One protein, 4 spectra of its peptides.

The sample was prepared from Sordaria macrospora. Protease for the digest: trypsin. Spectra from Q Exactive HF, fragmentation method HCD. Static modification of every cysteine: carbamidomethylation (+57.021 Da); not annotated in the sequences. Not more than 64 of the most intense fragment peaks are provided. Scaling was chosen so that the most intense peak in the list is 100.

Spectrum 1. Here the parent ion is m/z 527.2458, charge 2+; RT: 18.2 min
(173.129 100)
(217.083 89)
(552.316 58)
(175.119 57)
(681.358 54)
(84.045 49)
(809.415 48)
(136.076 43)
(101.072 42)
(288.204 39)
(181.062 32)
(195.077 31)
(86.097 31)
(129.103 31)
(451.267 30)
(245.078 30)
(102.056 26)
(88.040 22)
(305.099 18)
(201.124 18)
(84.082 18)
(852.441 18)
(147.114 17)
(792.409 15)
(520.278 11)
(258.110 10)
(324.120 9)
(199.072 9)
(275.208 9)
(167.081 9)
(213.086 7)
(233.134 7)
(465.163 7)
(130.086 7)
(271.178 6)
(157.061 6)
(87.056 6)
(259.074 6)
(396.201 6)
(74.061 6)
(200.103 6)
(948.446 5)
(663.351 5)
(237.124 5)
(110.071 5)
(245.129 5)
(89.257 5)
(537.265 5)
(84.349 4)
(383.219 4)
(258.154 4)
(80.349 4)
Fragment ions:
y1	175.12
y2	288.20
y3	451.27
y4	552.32
y5	681.36
y6	809.42
b2	245.08
y2-NH3	271.18
y5-H2O	663.35
a1	88.04
a2	217.08
internal EQ	258.11
T immonium	74.06
E-H2O immonium	84.05
L/I immonium	86.10
Q immonium	101.07
E immonium	102.06
Y immonium	136.08
Peptide matches:
* DEQETYIR: 99%

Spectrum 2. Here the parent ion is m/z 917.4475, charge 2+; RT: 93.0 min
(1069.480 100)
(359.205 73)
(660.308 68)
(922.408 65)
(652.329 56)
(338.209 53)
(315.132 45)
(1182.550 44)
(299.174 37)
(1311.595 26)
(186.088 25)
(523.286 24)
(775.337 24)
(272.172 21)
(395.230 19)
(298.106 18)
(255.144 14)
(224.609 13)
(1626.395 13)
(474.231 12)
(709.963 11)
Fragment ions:
y2	272.17
y3	359.21
y4	474.23
y5	660.31
y6	775.34
y7	922.41
y8	1069.48
y9	1182.55
y10	1311.60
b3	338.21
b4	395.23
b5	523.29
b6	652.33
y2-NH3	255.14
internal GQ	186.09
internal GQE	315.13
Peptide matches:
* (pyro)-QLLGQEIFFDWDSPR: 99%

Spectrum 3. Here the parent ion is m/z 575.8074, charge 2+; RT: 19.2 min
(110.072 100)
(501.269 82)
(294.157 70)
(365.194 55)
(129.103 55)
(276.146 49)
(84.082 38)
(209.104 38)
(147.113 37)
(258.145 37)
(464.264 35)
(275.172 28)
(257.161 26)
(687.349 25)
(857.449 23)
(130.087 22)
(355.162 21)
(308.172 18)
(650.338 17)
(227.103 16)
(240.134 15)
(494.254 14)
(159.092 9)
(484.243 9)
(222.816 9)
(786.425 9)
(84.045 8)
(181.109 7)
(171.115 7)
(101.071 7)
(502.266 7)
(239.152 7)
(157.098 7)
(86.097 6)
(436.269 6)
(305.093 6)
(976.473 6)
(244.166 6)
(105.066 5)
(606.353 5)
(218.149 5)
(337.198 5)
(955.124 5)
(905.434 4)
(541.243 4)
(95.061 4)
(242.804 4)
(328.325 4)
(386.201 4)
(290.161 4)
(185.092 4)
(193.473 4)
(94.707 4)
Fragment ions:
y1	147.11
y2	275.17
y4	501.27
y5	687.35
y6	786.43
y7	857.45
b2	157.10
b3	294.16
b4	365.19
b5	464.26
b6	650.34
y1-NH3	130.09
y2-H2O	257.16
y2-NH3	258.15
y3-H2O	386.20
y4-NH3	484.24
b3-H2O	276.15
a2	129.10
a4	337.20
a5	436.27
internal AV	171.12
internal HA-CO	181.11
internal HA	209.10
internal PE	227.10
internal VHA	308.17
internal PEQ	355.16
internal HAVW	494.25
internal WPEQ	541.24
E-H2O immonium	84.05
K-NH3 immonium	84.08
Q immonium	101.07
H immonium	110.07
W immonium	159.09
Peptide matches:
* GVHAVWPEQK: 99%

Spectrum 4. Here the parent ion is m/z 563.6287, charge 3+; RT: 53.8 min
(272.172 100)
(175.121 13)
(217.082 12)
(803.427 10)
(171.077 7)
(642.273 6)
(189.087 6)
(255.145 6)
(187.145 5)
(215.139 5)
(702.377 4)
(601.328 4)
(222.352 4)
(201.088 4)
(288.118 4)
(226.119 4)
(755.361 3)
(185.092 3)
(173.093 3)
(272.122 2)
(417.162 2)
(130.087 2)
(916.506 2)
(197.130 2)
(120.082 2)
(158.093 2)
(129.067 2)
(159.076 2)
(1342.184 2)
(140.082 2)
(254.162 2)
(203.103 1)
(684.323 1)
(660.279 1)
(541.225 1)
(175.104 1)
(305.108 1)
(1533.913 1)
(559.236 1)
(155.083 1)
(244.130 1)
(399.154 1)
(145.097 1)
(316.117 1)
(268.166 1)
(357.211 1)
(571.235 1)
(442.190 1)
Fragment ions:
y1	175.12
y2	272.17
y5	601.33
y6	702.38
y7	803.43
y8	916.51
b2	217.08
b3	288.12
b4	417.16
b6	559.24
b7	660.28
y1-NH3	158.09
y2-H2O	254.16
y2-NH3	255.15
b4-H2O	399.15
b6-H2O	541.23
b7-H2O	642.27
b8-H2O	755.36
a2	189.09
internal AT-CO	145.10
internal AT-H2O	155.08
internal AT	173.09
internal TT-H2O	185.09
internal TL-CO	187.15
internal TL-H2O	197.13
internal AE	201.09
internal TT	203.10
internal TL	215.14
internal AAT-H2O	226.12
internal AAT	244.13
internal AEA	272.12
internal DAE	316.12
internal AATL	357.21
Peptide matches:
* TDAEAATLITTTIDPR: 99%

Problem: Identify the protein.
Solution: Isocitrate lyase (SMACR_04370, A0A8S8ZJP5).

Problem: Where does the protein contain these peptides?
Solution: TDAEAATLITTTIDPR (253-268), QLLGQEIFFDWDSPR (360-374), GVHAVWPEQK (421-430), DEQETYIR (448-455).

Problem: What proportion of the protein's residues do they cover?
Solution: 49 of the 548 residues, or 9%.